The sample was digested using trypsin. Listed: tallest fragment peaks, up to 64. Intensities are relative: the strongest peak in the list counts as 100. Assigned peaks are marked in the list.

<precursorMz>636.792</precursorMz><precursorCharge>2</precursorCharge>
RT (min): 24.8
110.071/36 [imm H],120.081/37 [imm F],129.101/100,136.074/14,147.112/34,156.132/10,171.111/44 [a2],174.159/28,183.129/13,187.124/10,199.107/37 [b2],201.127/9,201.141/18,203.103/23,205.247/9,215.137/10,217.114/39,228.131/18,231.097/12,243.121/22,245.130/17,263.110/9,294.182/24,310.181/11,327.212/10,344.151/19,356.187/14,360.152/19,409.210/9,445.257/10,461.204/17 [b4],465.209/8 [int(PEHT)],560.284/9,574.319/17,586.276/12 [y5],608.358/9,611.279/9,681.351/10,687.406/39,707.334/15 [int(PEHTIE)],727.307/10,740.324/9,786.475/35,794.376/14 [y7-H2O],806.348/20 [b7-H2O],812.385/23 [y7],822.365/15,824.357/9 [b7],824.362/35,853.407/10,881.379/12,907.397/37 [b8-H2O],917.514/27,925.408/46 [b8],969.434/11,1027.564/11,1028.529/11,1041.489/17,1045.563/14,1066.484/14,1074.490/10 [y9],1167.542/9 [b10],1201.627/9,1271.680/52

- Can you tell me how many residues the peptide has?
  11 residues in total.

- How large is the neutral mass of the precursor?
  M = (m/z − 1.00728) × 2 = 1271.569 Da.

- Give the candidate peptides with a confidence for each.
  #1 TPFDPEHTIES (99%)

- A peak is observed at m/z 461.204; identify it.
  That's b4 at m/z 461.204, in other words the first 4 residues (TPFD), charge 1+.

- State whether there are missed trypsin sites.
  Missed sites: 0.

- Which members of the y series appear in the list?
  y5, y7 and y9.